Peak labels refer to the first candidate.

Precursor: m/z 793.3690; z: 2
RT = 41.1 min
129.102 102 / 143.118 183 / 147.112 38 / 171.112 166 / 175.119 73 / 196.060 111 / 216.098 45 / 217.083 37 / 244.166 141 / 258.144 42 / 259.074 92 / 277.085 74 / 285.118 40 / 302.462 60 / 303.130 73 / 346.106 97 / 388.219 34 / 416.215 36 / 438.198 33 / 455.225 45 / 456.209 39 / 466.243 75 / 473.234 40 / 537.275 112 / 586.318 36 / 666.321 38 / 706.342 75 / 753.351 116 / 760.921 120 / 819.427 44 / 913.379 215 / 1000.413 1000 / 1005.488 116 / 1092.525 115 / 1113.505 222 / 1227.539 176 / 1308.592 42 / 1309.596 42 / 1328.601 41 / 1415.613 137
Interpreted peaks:
y1	175.119
y4	466.243
y5	537.275
y6	666.321
y7	753.351
y8	913.379
y9	1000.413
y10	1113.505
y11	1227.539
y12	1328.601
y13	1415.613
b2	171.112
b3	258.144
b5	473.234
b6	586.318
b5-18	455.225
b5-17	456.209
a2	143.118
int. TN	216.098
int. SE	217.083
int. STN-18	285.118
int. STN	303.130
int. STNI	416.215
Proposed sequence: AVSTNISC[Carbamidomethyl]SEAGSFR
ID confidence: firm
Elemental formula: C64H104N20O25S
Mass error: +2.0 ppm
Matched intensity: 69%
Cleavages seen: 11 of 14
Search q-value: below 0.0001
Protein: ATP-dependent (S)-NAD(P)H-hydrate dehydratase (100120400, A0A7M7PZB0)
Residues: 237-251
Residues the ladder does not order: A1-V2, G12-F14

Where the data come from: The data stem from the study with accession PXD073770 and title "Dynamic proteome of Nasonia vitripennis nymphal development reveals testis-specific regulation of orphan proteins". The sample was sourced from Nasonia vitripennis. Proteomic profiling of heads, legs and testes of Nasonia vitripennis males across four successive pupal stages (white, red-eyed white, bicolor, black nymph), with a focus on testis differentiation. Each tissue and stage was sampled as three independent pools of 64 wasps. For digestion, trypsin was used. The data come from Q Exactive HF.